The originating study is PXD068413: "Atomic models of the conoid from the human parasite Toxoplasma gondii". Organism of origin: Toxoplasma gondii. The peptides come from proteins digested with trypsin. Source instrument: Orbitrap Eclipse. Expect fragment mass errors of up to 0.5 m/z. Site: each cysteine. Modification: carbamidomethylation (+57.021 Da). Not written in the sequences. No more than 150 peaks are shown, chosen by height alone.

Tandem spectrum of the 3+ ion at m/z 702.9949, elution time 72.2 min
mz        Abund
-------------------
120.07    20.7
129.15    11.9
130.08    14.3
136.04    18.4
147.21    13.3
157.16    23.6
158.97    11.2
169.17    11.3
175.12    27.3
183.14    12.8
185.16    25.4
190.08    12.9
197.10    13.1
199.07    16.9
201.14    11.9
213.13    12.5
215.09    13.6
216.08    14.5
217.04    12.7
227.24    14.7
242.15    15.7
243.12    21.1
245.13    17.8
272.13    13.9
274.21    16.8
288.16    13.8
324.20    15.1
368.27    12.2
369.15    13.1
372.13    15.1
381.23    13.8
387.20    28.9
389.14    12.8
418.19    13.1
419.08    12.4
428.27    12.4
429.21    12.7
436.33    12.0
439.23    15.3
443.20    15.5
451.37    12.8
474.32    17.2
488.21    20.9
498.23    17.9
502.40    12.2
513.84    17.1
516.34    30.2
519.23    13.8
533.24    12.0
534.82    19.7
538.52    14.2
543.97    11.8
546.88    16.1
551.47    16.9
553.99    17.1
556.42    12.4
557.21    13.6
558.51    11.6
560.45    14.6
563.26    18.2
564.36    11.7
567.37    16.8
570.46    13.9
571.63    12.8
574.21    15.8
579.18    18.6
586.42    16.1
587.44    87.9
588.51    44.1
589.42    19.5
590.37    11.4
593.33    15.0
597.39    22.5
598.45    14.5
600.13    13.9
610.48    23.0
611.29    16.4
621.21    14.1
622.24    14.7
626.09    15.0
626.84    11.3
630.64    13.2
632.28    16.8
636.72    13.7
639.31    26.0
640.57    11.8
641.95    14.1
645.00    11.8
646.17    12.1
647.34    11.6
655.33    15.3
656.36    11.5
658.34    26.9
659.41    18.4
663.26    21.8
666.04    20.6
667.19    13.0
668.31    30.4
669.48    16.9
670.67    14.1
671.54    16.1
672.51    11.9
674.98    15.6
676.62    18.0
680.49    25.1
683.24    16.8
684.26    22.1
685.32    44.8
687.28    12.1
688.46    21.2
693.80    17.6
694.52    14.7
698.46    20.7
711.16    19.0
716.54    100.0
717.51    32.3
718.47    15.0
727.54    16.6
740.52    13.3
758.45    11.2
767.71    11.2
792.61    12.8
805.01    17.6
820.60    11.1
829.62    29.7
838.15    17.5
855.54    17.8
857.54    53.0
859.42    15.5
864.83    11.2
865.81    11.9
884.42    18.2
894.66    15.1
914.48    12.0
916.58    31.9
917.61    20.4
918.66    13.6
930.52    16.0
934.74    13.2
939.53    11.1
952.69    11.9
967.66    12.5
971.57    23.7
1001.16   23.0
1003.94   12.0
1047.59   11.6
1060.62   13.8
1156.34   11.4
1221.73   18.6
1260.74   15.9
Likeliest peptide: ASEGELETDDGSSLEAELVR
How sure: almost certain, 99%
Also possible: none close
Mods: none | Molecular formula: C85H139N23O39 | Calculated mass: 2105.9601 Da | Explained intensity: 16% | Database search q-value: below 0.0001 | Source protein: ABC1 family protein (TGME49_259115, S8F159) | Location: 1273-1292 | Residues whose order the peaks leave open: A1-E3, G4-E5, L6-T8, G11-S12, E15-A16, E17-L18
Fragment ions:
175.12,y1
274.21,y2
288.16,b3
474.32,b5
516.34,y4
587.44,y5 or b6
646.17,y12++
716.54,y6
717.51,y6 isotope
829.62,y7
916.58,y8
1047.59,b10
1060.62,y10